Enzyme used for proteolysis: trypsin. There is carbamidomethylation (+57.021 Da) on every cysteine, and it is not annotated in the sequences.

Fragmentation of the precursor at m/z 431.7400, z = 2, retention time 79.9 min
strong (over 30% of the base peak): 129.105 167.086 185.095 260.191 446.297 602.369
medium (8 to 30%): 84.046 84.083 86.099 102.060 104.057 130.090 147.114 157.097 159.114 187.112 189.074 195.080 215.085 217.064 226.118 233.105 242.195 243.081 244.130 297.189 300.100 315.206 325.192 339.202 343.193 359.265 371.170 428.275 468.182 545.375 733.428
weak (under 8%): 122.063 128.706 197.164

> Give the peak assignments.
147.114 is y1; 260.191 is y2; 359.265 is y3; 446.297 is y4; 545.375 is y5; 602.369 is y6; 733.428 is y7; 129.105 is y1-H2O; 130.090 is y1-NH3; 428.275 is y4-H2O; 243.081 is b2-H2O; 300.100 is b3-H2O; 226.118 is int. GVS-H2O; 244.130 is int. GVS; 343.193 is int. GVSV; 84.046 is immonium E-H2O; 84.083 is immonium K-NH3

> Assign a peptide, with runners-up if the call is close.
EMGVSVLK
Confidence: secure